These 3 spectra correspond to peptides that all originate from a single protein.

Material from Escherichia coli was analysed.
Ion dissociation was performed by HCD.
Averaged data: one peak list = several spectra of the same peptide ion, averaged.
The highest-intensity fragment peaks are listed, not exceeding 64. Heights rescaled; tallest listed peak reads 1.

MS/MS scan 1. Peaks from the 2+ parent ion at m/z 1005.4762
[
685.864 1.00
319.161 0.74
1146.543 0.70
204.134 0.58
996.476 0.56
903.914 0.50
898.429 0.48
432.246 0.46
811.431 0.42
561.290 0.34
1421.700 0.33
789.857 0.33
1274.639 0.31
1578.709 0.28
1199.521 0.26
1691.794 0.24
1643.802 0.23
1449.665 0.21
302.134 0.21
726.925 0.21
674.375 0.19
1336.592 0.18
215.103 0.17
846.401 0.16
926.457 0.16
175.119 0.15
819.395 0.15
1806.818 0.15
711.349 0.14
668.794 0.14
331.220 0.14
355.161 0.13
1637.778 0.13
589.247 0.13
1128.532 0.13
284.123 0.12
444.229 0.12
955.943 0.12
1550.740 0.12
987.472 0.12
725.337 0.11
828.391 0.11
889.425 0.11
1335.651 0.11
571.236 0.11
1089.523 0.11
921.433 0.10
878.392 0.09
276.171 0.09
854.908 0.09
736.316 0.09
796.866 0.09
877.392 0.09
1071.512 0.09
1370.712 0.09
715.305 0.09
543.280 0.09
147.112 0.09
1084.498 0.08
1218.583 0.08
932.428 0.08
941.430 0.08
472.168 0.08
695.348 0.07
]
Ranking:
1. VDSASEFKGYDHLELN(+0.98)GK | 0.99
Ion assignments:
319.161,y3
1146.543,y10
204.134,y2
996.476,precursor-H2O++
903.914,b16++
898.429,y16++
432.246,y4
811.431,y7
561.290,y5
1421.700,y12
789.857,b14++
1274.639,y11
1578.709,b14
1199.521,b11
1691.794,b15
1449.665,b13
302.134,b3
674.375,y6
1336.592,b12
215.103,b2
846.401,b15++
926.457,y8
819.395,y14++
1806.818,b16
668.794,b12++
355.161,b4-H2O
1637.778,y14
589.247,b6
1128.532,y10-H2O
284.123,b3-H2O
955.943,y17++
1550.740,y13
725.337,b13++
889.425,y16-H2O++
571.236,b6-H2O
1089.523,y9
921.433,b9
276.171,internal FK
854.908,y15++
736.316,b7
1071.512,y9-H2O
543.280,y5-H2O
147.112,y1
1084.498,b10
932.428,b17++

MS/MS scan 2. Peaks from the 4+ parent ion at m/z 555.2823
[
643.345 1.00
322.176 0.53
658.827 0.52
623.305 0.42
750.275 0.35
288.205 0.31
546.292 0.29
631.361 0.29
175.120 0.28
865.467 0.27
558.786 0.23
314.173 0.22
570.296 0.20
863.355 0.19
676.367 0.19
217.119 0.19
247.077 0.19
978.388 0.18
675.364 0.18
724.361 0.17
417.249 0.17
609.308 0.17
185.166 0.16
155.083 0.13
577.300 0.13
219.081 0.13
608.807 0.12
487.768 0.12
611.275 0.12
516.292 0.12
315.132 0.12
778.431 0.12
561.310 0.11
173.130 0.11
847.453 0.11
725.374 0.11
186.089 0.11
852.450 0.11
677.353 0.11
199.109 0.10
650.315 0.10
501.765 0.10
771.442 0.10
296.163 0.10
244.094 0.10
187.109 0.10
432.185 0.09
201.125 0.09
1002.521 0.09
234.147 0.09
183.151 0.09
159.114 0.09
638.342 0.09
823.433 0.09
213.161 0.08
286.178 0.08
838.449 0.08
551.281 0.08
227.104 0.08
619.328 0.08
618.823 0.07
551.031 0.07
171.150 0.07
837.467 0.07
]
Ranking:
1. VLRFDFSHNEAMKPEEIR | 0.99
Ion assignments:
643.345,y5
322.176,y5++
658.827,b11++
623.305,b10++
288.205,y2
546.292,y4
631.361,b5
175.120,y1
865.467,b7
558.786,b9++
417.249,y3
609.308,y10++ isotope
185.166,a2
608.807,y10++
315.132,internal NEA
778.431,b6
847.453,b7-H2O
199.109,internal PE-CO
650.315,b11-NH3++
501.765,b8++
771.442,y6
244.094,internal NE
1002.521,b8
213.161,b2
551.281,precursor-NH3++++ isotope
227.104,internal PE
551.031,precursor-NH3++++
837.467,a7

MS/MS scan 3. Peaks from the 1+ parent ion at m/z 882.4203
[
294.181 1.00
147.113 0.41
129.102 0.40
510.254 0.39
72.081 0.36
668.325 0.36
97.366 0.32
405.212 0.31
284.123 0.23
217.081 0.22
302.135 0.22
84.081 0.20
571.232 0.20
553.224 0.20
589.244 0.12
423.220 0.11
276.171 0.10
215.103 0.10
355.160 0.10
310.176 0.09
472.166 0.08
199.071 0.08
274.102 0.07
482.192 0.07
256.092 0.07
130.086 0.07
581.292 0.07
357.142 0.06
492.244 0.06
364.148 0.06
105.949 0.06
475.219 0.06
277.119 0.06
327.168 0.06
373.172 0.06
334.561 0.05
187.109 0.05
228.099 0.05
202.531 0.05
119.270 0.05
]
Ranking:
1. VDSASEFK | 0.99
Ion assignments:
294.181,y2
147.113,y1
129.102,y1-H2O
510.254,y4
72.081,immonium V
668.325,y6
405.212,y3-H2O
217.081,internal SE
302.135,b3
84.081,immonium K-NH3
571.232,b6-H2O
589.244,b6
423.220,y3
276.171,y2-H2O
215.103,b2
355.160,b4-H2O
199.071,internal SE-H2O
274.102,internal DSA
256.092,internal DSA-H2O
581.292,y5
492.244,y4-H2O
364.148,internal SEF
277.119,internal EF
373.172,b4
187.109,a2

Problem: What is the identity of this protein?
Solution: Alanine--tRNA ligase (alaS, P00957).

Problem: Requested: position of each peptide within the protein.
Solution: VDSASEFK (452-459), VDSASEFKGYDHLELNGK (452-469), VLRFDFSHNEAMKPEEIR (593-610).

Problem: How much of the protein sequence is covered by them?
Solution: 36 of 876 residues, which is 4%.